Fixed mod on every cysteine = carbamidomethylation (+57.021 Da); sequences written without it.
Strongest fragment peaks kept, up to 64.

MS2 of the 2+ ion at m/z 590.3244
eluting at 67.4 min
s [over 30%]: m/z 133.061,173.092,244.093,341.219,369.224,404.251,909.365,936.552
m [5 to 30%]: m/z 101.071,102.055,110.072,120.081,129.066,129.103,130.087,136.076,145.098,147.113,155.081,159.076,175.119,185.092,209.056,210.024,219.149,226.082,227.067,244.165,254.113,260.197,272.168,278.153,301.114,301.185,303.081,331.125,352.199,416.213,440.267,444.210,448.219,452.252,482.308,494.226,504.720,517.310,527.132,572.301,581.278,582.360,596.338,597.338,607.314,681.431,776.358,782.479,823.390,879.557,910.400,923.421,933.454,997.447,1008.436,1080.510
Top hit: DQGPTVLQPPK
Assignment confidence: 99%
Runners-up: none
Modified residues: none
Calculated mass: 1178.6295 Da
Mass error: +4.0 ppm
Explained intensity: 35%
Bond coverage: 8 of 10
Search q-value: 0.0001
Taxon: Homo sapiens
Stretches of unproven order: D1-Q2, L7-Q8
Peaks accounted for: 147.113 y1, 244.165 y2, 341.219 y3, 582.360 y5, 681.431 y6, 782.479 y7, 440.267 y8++, 936.552 y9, 244.093 b2, 301.114 b3, 129.103 y1-H2O, 130.087 y1-NH3, 452.252 y4-NH3, 226.082 b2-H2O, 227.067 b2-NH3, 101.071 imm. Q

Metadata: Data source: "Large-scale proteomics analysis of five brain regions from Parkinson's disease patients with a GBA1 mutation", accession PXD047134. Sample source (organism): Homo sapiens. Conditions of this sample: material: brain tissue; clinical group: idiopathic Parkinson's disease. Digestion protease: trypsin. Instrument: Q Exactive HF (fragmentation by HCD).